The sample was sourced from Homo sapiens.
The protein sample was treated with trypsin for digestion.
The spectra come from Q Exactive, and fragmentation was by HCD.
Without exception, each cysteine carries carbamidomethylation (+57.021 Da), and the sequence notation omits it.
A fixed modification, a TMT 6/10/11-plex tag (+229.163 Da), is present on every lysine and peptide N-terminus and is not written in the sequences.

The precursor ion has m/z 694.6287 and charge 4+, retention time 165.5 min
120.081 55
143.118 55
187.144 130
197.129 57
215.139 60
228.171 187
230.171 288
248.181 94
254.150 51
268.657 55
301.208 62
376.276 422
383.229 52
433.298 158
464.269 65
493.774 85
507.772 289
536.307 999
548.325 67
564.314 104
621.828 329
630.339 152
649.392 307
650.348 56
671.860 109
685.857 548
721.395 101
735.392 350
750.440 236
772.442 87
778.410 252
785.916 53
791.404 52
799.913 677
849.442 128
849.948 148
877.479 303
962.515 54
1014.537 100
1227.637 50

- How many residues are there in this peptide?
  Its length is 20 residues.

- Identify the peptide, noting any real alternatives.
  AYWQVHLDQVEVASGLTLCK [0.99]

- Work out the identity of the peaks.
  y1 (376.276); y2 (536.307); y2²⁺ (268.657); y3 (649.392); y4 (750.440); b1 (301.208); b2 (464.269); b3 (650.348); b4 (778.410); b5 (877.479); b6 (1014.537); b6²⁺ (507.772); b7²⁺ (564.314); b8²⁺ (621.828); b9²⁺ (685.857); b10²⁺ (735.392); b11²⁺ (799.913); b12²⁺ (849.442); b11-NH3²⁺ (791.404); internal LT-CO (187.144); internal LT-H2O (197.129); internal LT (215.139); cleaved tag (230.171); b12²⁺ iso1 (849.948)